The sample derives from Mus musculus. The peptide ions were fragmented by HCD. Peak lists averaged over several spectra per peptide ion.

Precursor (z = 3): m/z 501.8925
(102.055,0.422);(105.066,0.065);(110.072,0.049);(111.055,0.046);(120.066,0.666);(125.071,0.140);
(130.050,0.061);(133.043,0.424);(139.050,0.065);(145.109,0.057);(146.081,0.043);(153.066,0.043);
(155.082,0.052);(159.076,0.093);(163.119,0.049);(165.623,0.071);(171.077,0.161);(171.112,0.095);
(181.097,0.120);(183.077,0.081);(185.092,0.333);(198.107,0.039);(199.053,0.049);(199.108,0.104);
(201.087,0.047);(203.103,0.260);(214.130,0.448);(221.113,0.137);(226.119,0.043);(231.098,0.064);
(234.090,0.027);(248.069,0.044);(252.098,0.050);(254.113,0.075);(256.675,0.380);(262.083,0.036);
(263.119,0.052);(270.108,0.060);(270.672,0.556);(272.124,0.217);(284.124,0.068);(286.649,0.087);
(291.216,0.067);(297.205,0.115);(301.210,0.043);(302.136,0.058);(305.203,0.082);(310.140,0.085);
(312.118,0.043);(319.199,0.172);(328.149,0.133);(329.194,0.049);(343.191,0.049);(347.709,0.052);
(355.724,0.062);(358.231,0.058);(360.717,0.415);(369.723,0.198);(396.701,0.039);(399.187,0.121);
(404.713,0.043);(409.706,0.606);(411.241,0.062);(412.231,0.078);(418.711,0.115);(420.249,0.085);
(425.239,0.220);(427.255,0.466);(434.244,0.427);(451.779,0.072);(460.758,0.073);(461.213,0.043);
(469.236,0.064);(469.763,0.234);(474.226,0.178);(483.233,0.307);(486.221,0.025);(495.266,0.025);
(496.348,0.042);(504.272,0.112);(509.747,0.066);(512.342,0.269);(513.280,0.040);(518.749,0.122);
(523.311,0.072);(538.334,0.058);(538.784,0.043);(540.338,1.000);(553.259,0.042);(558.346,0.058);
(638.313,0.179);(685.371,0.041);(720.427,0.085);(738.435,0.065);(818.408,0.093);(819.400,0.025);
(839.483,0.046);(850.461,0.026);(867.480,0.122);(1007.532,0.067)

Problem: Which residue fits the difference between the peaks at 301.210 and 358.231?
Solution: The difference is 57.021, which corresponds to glycine (G), residue mass 57.021.

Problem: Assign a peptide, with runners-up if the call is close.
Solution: [+144.1021]-RGS[+79.9663]LPTEASC[+57.0215]TT
Certainty: 99%

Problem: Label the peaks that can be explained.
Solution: {"b4-98": 540.338, "y1": 120.066, "b6-18(2+)": 409.706, "b4-98(2+)": 270.672, "b3-98": 427.255, "b3-98(2+)": 214.130, "b7-98(2+)": 434.244, "imm C(cam)": 133.043, "y1-18": 102.055, "b7(2+)": 483.233, "y2-18": 203.103, "b8-98(2+)": 469.763, "b6-98(2+)": 369.723, "b4": 638.313, "b7-18(2+)": 474.226, "b5-98(2+)": 319.199, "y2": 221.113, "int PTE": 328.149, "b8(2+)": 518.749, "b7-98": 867.480, "int PTEA": 399.187, "int PT-18": 181.097, "b6(2+)": 418.711, "int PT": 199.108, "int PT-28": 171.112, "int AS": 159.076, "b6-18": 818.408, "int PTE-18": 310.140, "int EA-18": 183.077, "b3-18(2+)": 254.113, "int TEA-18": 284.124, "b8-18(2+)": 509.747, "b6-98": 738.435, "precursor-98(3+)": 469.236, "int TE": 231.098, "int TEA": 302.136, "b2": 358.231, "whole tag": 145.109, "b3(2+)": 263.119, "int EA": 201.087, "int SC[+57.0215]": 248.069, "b1": 301.210, "b9-18(2+)": 553.259, "b9-98(2+)": 513.280, "int C[+57.0215]T": 262.083, "int C[+57.0215]T-28": 234.090, "int PTEAS": 486.221, "b6-18 M+1": 819.400}

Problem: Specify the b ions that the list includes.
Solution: b1, b2, b3, b4, b6, b7 and b8.

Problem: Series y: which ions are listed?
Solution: y1 and y2.

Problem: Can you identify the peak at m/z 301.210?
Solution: The peak at m/z 301.210 comes from b1, that is, the first residue (R), charge 1+.